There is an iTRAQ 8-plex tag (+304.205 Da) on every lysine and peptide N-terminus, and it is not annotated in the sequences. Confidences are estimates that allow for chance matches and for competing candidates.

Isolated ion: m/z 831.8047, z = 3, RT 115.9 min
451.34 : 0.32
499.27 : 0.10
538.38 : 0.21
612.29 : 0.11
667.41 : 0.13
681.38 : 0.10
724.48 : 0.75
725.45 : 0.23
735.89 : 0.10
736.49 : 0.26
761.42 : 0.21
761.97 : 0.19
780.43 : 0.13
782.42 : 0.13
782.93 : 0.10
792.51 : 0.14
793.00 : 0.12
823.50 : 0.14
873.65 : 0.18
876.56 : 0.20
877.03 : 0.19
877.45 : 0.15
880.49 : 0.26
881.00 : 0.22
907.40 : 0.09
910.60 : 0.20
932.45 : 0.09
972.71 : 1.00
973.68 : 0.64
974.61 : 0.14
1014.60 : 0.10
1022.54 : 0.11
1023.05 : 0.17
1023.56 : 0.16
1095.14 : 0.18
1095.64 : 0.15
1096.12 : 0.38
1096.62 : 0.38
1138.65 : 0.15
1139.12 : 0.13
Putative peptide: LQVDIVPSQGEISVGESK [near certain, 99%]
Matched intensity: 54%; Bonds covered: 9 of 17; Source protein: Neural cell adhesion molecule 1 (Ncam1, P13595); Taxon: Mus musculus; Specificity: one end was not made by the enzyme; Stretches of unproven order: L1-I5, P7-E11
Ions assigned: y1 = 451.34; y2 = 538.38; y3 = 667.41; y4 = 724.48; y4 isotope = 725.45; b11^2 = 735.89; y12^2 = 761.42; b12^2 = 792.51; y5 = 823.50; b5 = 873.65; b14-H2O^2 = 876.56; y6 = 910.60; b6 = 972.71; b6 isotope = 973.68; y7 = 1023.56; b8-H2O = 1138.65

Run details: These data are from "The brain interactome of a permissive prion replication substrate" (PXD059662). The sample was taken from Mus musculus. Sample details: material: brain; treatment: in vivo formaldehyde crosslinking (transcardiac perfusion); extract: anti-PrP immunoprecipitation eluate (HuM-D18 Fab), tryptic peptides. Enzyme used for proteolysis: trypsin. Data were collected with CID fragmentation on Orbitrap Fusion. The fragment scans are low resolution (about ±0.5 m/z).